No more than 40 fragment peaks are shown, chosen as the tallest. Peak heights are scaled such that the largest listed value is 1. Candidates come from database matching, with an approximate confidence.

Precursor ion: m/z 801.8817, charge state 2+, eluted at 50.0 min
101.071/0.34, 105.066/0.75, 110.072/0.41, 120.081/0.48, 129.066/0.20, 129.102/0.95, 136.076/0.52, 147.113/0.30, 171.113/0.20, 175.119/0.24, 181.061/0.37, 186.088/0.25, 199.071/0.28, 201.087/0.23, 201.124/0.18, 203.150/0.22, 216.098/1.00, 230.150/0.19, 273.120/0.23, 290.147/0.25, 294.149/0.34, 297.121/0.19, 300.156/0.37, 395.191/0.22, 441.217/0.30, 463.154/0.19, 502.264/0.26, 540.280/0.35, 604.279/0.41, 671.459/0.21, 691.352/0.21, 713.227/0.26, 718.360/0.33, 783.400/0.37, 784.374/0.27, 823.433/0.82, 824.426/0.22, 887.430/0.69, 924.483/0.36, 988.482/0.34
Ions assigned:
- y1+, 147.113
- y2+, 294.149
- y3+, 441.217
- y4+, 604.279
- y7+, 887.430
- y8+, 988.482
- b2+, 216.098
- b3+, 273.120
- y1-H2O+, 129.102
- y2-CH4SO+, 230.150
- y4-CH4SO+, 540.280
- y7-CH4SO+, 823.433
- y8-CH4SO+, 924.483
- b2-NH3+, 199.071
- immonium Q, 101.071
- immonium F, 120.081
- immonium Y, 136.076
Ranked matches:
* SQGQDVTPSVYFM(+15.99)K - 90%
Molecular formula: C70H107N17O24S | Calculated mass: 1601.7396 Da | Backbone bonds with an ion: 8 of 13 | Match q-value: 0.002 | Precursor neutral mass: 1601.749 Da

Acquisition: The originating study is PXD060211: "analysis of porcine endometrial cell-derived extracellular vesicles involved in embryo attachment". Organism: Sus scrofa domesticus. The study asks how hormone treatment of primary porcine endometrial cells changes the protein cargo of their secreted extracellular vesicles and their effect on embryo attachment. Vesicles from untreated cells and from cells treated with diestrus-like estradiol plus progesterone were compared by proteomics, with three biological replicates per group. EVs isolated from serum-free conditioned medium of primary endometrial cells; proteins separated by 12.5% SDS-PAGE, in-gel trypsin digestion; nano-RP C18 LC (100 min gradient) on Q Exactive Plus, DDA; emPAI quantification. Sample conditions: strain: primary endometrial cells; material: extracellular vesicles from cell culture medium; medium: DMEM without fetal bovine serum. Proteins were subjected to digestion with trypsin.